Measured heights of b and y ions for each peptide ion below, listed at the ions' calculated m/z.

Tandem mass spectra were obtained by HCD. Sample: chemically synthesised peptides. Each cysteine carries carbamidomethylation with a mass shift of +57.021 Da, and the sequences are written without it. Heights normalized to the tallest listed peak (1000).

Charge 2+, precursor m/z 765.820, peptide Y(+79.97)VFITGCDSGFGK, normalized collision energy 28
-----
	147.113=10 y1
	204.134=40 y2
	343.105=460 b2
	351.203=30 y3
	408.224=40 y4
	464.695=20 y9++
	490.174=380 b3
	495.256=80 y5
	594.771=40 y11++
	603.258=40 b4
	610.283=40 y6
	704.305=40 b5
	770.314=60 y7
	827.335=410 y8
	928.383=1000 y9
	1041.467=350 y10
	1188.535=300 y11
-----

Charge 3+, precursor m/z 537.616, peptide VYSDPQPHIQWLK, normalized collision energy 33
-----
	147.113=200 y1
	260.197=100 y2
	263.139=240 b2
	350.171=20 b3
	412.742=40 y6++
	446.276=90 y3
	461.269=250 y7++
	465.198=20 b4
	525.298=20 y8++
	573.825=1000 y9++
	574.335=700 y4
	631.338=70 y10++
	674.854=190 y11++
	687.419=110 y5
	756.386=130 y12++
	824.478=70 y6
	921.531=1000 y7
	1049.589=20 y8
	1146.642=90 y9
-----

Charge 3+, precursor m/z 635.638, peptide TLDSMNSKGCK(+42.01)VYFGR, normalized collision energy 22
-----
	215.139=160 b2
	330.166=50 b3
	379.209=10 y3
	417.198=10 b4
	542.272=50 y4
	578.800=10 y9++
	622.316=30 y10++
	632.787=10 b11++
	641.341=30 y5
	679.338=110 y11++
	682.321=20 b12++
	744.858=80 y12++
	788.374=180 y13++
	837.387=40 b14++
	845.887=1000 y14++
	902.429=30 y15++
	1028.498=10 y8
-----

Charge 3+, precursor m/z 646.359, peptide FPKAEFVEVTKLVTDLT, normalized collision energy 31
-----
	120.066=1000 y1
	233.150=180 y2
	245.128=90 b2
	360.689=40 b6++
	373.223=100 b3
	410.224=40 b7++
	444.261=90 b4
	449.224=30 y4
	474.745=130 b8++
	524.279=30 b9++
	573.303=130 b5
	574.803=30 b10++
	638.850=80 b11++
	695.392=230 b12++
	720.372=320 b6
	744.927=220 b13++
	789.472=40 y7
	795.451=80 b14++
	819.440=280 b7
	852.964=780 b15++
	890.519=80 y8
	895.501=50 y16++
	909.506=150 b16++
	948.483=240 b8
	989.588=40 y9
	1047.551=140 b9
	1118.630=20 y10
	1148.599=100 b10
	1276.694=20 b11
	1389.778=10 b12
-----

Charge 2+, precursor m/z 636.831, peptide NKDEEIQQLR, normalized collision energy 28
-----
	175.119=140 y1
	243.145=260 b2
	288.203=80 y2
	358.172=220 b3
	416.262=140 y3
	487.215=80 b4
	544.320=300 y4
	579.809=470 y9++
	616.257=80 b5
	657.404=290 y5
	729.341=60 b6
	786.447=250 y6
	857.400=20 b7
	915.489=420 y7
	985.458=20 b8
	1030.516=1000 y8
	1098.543=20 b9
-----

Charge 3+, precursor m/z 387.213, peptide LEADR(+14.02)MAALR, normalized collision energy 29
-----
	175.119=170 y1
	243.134=70 b2
	288.203=20 y2
	359.240=60 y3
	366.221=210 y6++
	423.734=50 y7++
	430.277=90 y4
	459.253=1000 y8++
	523.774=930 y9++
	561.318=110 y5
	872.429=30 b8
-----

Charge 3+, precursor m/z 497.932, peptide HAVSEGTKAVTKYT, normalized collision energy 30
-----
	120.066=417 y1
	209.103=875 b2
	283.129=625 y2
	308.172=250 b3
	395.204=125 b4
	405.740=83 y7++
	411.224=125 y3
	441.227=417 b9++
	484.774=125 y9++
	490.762=167 b10++
	512.271=167 y4
	524.246=250 b5
	541.285=208 b11++
	581.268=167 b6
	592.812=83 y11++
	605.333=1000 b12++
	611.340=125 y5
	642.346=333 y12++
	677.864=333 y13++
	682.377=208 y6
	686.865=208 b13++
	810.410=83 b8
	980.516=125 b10
	1081.564=42 b11
-----

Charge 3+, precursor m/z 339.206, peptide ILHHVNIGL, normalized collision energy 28
-----
	132.102=460 y1
	189.123=120 y2
	227.175=100 b2
	251.150=40 b4++
	300.684=80 b5++
	357.706=1000 b6++
	364.234=100 b3
	414.248=80 b7++
	442.759=50 b8++
	501.293=200 b4
	600.362=190 b5
	714.405=540 b6
-----

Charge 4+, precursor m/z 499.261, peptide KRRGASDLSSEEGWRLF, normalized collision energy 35
-----
	166.086=340 y1
	257.812=30 b7+++
	279.170=50 y2
	311.179=30 y4++
	324.518=20 b9+++
	328.701=20 b6++
	339.690=30 y5++
	386.215=1000 b7++
	435.271=250 y3
	442.757=210 b8++
	486.273=210 b9++
	529.789=230 b10++
	572.624=110 b15+++
	594.310=910 b11++
	621.351=220 y4
	658.831=90 b12++
	678.372=840 y5
	687.342=100 b13++
	807.415=330 y6
	936.457=50 y7
-----

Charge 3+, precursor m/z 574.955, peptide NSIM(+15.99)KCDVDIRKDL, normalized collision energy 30
-----
	132.102=150 y1
	202.082=410 b2
	247.129=80 y2
	315.166=190 b3
	322.708=1000 y5++
	375.224=30 y3
	380.222=100 y6++
	429.756=570 y7++
	433.181=100 b7++
	462.202=50 b4
	487.269=40 y8++
	567.285=210 y9++
	631.332=380 y10++
	644.409=350 y5
	704.850=810 y11++
	738.869=80 b12++
	759.436=530 y6
	761.392=570 y12++
	796.382=80 b13++
	804.908=260 y13++
	858.504=90 y7
	865.354=180 b7
	973.531=70 y8
	1079.450=110 b9
	1133.562=80 y9
-----

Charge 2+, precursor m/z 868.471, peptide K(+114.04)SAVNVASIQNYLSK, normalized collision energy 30
-----
	147.113=100 y1
	234.145=300 y2
	330.177=210 b2
	347.229=180 y3
	401.214=380 b3
	500.283=460 b4
	510.292=130 y4
	613.828=40 b11++
	614.326=200 b5
	624.335=260 y5
	668.367=50 y12++
	695.360=100 b12++
	713.394=390 b6
	752.394=360 y6
	784.431=210 b7
	865.478=220 y7
	871.463=100 b8
	952.510=630 y8
	984.547=100 b9
	1023.547=1000 y9
	1112.606=70 b10
	1122.615=370 y10
	1236.658=920 y11
	1335.727=270 y12
	1389.712=50 b12
	1406.764=340 y13
	1493.796=230 y14
	1502.796=40 b13
-----

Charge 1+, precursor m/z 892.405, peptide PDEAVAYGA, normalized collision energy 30
-----
	213.087=210 b2
	342.130=440 b3
	413.167=1000 b4
	512.235=360 b5
	583.272=400 b6
	746.336=70 b7
-----

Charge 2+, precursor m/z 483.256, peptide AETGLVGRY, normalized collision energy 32
-----
	182.081=20 y1
	201.087=510 b2
	302.135=40 b3
	304.182=20 y5++
	338.182=20 y2
	359.156=20 b4
	395.204=530 y3
	472.240=30 b5
	494.272=730 y4
	607.356=240 y5
	664.378=610 y6
	765.425=1000 y7
	894.468=30 y8
-----